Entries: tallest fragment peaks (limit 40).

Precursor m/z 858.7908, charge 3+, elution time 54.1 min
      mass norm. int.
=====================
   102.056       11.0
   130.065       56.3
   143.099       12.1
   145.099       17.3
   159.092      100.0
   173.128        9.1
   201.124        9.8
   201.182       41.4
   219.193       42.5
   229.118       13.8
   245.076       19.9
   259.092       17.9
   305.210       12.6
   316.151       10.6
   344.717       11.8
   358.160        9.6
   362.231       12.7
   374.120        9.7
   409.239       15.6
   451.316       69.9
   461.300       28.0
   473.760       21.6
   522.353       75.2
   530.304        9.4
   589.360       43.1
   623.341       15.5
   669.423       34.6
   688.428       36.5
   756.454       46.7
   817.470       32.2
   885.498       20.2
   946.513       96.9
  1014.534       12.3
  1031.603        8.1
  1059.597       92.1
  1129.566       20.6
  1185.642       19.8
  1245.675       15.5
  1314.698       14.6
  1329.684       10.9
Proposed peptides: {"[+304.2054]-GVQVEELWSLDEESFAK[+304.2054]": 0.99}
Modifications: an iTRAQ 8-plex tag on the N-terminus and an iTRAQ 8-plex tag on K17
Formula: C102[13C]14H180N26[15N]2O37
Theoretical neutral mass: 2573.3475 Da
Precursor mass error: +1.2 ppm
Interpreted peaks:
159.09,imm. W
946.51,b6
1059.60,b7
522.35,y2
451.32,y1
756.45,y4
589.36,b3
688.43,b4
669.42,y3
817.47,b5
461.30,b2
1129.57,y7
885.50,y5
245.08,DE internal
259.09,EE internal
1245.68,b8
1314.70,b9-H2O
229.12,VE internal
362.23,b1
305.21,tag ion
1014.53,y6
102.06,imm. E
1329.68,y9
316.15,SLD internal
201.12,SL internal
374.12,DEE internal
358.16,VEE internal
173.13,SL-CO internal
1031.60,a7

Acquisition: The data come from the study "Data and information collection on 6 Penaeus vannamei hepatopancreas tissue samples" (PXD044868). Sample source (organism): Penaeus vannamei. Sample details: material: hepatopancreas; treatment: white spot syndrome virus infection; time: 12 h post infection. Peptides were produced with trypsin as the protease. Instrument = Q Exactive HF.